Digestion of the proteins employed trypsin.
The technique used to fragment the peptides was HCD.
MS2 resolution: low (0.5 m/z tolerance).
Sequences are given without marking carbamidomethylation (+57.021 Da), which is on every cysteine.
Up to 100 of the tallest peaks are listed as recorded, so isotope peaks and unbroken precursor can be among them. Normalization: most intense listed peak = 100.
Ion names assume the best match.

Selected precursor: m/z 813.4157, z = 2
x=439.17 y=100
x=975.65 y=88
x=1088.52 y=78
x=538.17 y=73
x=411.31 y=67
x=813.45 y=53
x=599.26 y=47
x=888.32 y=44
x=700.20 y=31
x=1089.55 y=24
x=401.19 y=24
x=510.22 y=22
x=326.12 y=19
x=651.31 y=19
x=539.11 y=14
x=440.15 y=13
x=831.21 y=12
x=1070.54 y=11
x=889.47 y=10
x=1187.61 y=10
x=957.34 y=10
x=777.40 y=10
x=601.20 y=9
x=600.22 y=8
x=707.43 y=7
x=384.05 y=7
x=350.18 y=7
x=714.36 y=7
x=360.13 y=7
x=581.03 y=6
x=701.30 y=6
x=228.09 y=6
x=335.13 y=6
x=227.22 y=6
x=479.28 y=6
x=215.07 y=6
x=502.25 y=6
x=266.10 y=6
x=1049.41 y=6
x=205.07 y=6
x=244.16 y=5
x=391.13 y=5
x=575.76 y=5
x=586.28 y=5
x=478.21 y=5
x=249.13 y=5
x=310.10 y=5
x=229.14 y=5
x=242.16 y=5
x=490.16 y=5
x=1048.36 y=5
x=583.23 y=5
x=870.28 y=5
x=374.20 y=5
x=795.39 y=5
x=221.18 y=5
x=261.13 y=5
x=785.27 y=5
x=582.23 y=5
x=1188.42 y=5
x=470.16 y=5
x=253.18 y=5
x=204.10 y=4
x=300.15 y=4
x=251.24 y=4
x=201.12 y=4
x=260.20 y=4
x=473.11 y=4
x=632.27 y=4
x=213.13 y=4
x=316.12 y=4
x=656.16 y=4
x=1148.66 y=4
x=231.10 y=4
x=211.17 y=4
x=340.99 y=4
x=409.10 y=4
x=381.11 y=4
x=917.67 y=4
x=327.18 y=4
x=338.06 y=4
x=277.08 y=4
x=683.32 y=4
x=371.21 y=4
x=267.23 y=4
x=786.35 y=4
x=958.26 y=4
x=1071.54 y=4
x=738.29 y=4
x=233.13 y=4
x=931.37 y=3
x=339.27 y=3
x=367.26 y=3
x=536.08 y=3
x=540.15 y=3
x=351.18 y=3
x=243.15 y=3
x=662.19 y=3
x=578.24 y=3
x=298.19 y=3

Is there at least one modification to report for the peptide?
Yes. To be listed: cyclisation to pyroglutamate on the N-terminus.

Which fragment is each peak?
401.19 (y(3) +PER), 502.25 (y(4) +T), 599.26 (y(5) +P), 700.20 (y(6) +T), 831.21 (y(7) +M), 888.32 (y(8) +G), 975.65 (y(9) +S), 1088.52 (y(10) +L), 1187.61 (y(11) +V), 211.17 (b(2) +[Gln->pyro-Glu]-QV), 326.12 (b(3) +D), 439.17 (b(4) +L), 538.17 (b(5) +V), 651.31 (b(6) +L), 738.29 (b(7) +S), 795.39 (b(8) +G), 683.32 (y(6)-NH3), 957.34 (y(9)-H2O), 1070.54 (y(10)-H2O), 777.40 (b(8)-H2O), 510.22 (a(5)), 440.15 (b(4)+i), 539.11 (b(5)+i), 600.22 (y(5)+i), 701.30 (y(6)+i), 889.47 (y(8)+i), 958.26 (y(9)-H2O+i), 1089.55 (y(10)+i), 1188.42 (y(11)+i)

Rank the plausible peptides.
  [Gln->pyro-Glu]-QVDLVLSGMTPTPER, probability 0.99

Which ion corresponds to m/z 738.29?
m/z 738.29: b(7), the first 7 residues (QVDLVLS), charge 1+.

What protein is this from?
Arginine-binding extracellular protein ArtP (artP, P54535), residues 90 to 104.

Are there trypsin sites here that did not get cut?
Missed sites: 0.